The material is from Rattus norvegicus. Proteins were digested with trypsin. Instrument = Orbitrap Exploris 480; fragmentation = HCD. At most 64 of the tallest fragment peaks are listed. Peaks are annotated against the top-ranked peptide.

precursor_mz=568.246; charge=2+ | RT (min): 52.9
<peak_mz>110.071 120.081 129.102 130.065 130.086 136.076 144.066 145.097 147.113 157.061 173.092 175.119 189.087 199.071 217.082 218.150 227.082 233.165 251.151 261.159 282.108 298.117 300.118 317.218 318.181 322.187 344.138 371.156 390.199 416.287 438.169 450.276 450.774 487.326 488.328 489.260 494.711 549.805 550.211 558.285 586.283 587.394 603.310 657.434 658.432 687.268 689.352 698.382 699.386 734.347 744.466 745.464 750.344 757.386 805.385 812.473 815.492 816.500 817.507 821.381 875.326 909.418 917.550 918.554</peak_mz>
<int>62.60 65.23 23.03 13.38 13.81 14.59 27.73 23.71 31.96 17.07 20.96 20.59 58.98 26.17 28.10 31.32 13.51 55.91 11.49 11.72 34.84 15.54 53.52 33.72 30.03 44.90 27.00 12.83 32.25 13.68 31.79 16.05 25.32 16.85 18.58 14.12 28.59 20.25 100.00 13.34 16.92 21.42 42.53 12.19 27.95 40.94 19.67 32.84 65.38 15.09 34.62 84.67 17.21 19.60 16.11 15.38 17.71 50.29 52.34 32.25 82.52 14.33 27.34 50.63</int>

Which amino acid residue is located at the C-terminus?
Arginine, symbol R.

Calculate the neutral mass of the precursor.
1134.477 Da; that is (m/z − 1.00728) times 2.

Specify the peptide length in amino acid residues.
It has 9 residues.

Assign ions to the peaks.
[(550.211, "y4"), (875.326, "y7"), (120.081, "imm(F)"), (110.071, "imm(H)"), (233.165, "a2"), (687.268, "y5"), (438.169, "y7²⁺"), (318.181, "b3"), (494.711, "y8²⁺"), (344.138, "y5²⁺"), (175.119, "y1"), (586.283, "b5"), (558.285, "a5"), (261.159, "b2")]

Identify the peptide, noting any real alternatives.
  FLGMHPC(+45.99)ER - near certain, 99%

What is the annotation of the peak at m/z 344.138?
The ion y5²⁺ gives the peak at m/z 344.138; it corresponds to the last 5 residues (HPCER), charge 2+.